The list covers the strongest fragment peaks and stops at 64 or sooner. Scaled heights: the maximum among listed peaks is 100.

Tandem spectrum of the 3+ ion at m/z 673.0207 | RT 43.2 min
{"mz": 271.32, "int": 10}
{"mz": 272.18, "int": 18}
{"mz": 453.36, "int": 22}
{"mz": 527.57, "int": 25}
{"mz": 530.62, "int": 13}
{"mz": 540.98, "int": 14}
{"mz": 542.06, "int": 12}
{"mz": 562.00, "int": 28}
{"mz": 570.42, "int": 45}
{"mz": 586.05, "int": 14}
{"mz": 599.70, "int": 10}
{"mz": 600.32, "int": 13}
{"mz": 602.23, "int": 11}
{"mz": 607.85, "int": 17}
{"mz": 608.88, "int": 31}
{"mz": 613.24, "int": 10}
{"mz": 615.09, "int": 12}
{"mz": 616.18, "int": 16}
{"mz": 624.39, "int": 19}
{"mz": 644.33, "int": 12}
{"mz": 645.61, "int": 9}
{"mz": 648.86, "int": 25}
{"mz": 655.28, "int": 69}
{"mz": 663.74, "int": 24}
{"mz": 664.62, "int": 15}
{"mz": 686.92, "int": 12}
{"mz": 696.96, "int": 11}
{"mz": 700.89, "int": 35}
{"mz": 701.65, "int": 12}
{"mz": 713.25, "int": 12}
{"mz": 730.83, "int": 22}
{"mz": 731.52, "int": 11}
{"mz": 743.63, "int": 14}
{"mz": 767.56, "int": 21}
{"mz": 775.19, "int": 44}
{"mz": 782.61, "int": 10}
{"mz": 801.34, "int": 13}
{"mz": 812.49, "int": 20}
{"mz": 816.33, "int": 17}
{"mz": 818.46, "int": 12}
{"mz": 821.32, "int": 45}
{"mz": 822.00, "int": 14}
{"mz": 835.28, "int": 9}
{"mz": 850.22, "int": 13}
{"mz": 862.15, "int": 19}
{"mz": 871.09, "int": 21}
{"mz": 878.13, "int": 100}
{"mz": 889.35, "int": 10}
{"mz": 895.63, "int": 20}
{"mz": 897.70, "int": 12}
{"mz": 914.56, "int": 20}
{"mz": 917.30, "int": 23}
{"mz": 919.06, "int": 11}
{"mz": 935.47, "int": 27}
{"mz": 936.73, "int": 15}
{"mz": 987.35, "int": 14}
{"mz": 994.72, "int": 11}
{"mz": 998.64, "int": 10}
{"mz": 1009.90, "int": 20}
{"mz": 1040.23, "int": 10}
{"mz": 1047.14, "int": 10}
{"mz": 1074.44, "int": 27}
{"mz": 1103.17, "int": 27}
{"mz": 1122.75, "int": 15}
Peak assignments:
y_5: 616.18
y_7 +NA: 801.34
y_8 +L: 914.56
y_10^2 +PQ: 570.42
y_14^2: 818.46
y_16^2 +GP: 895.63
b_9: 878.13
b_12^2 +PQL: 608.88
b_16^2: 822.00
b_8-H2O: 713.25
ID: AGVGPADYFPQLNAQLVEK (99%)
Mods: none
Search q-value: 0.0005
Species: Trichococcus patagoniensis
Measured neutral mass: 2016.040 Da
Stretches of unproven order: A1-V3, G4-P5, A6-F9, P10-Q11, N13-A14, Q15-L16, V17-K19

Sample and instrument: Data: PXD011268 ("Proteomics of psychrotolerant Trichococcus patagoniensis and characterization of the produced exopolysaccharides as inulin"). The sample is from Trichococcus patagoniensis. Recorded for this sample: strain: DSM 18806T; material: cells; treatment: growth at 30 °C; extract: French press lysate, in-gel tryptic digest; fraction: gel slice c. Digestion: trypsin. Fragment spectra were generated by CID and measured on LTQ Orbitrap. Low-resolution MS/MS; allow 0.5 m/z on fragment masses.